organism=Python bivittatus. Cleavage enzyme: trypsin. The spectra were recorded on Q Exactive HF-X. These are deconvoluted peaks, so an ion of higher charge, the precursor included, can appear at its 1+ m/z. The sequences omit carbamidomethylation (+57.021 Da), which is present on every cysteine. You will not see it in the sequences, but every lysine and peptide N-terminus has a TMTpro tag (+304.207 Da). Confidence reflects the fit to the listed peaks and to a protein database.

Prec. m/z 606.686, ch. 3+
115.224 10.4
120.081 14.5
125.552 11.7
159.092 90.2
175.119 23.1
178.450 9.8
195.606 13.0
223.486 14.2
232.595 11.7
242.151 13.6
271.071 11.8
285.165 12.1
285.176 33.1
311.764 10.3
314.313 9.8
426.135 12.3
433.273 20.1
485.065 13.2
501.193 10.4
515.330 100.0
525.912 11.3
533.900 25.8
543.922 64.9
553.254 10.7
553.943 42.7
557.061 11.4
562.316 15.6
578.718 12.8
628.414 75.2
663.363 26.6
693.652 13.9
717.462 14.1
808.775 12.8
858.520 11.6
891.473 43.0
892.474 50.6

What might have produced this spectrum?
QETIDWLLGLAVR
Probability correct: 99%
Alternatives: none close

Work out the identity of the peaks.
159.092 immonium W | 175.119 y1 | 242.151 internal GLA | 433.273 b1 | 515.330 y5 | 562.316 b2 | 628.414 y6 | 663.363 b3 | 891.473 b5

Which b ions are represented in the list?
b1, b2, b3 and b5.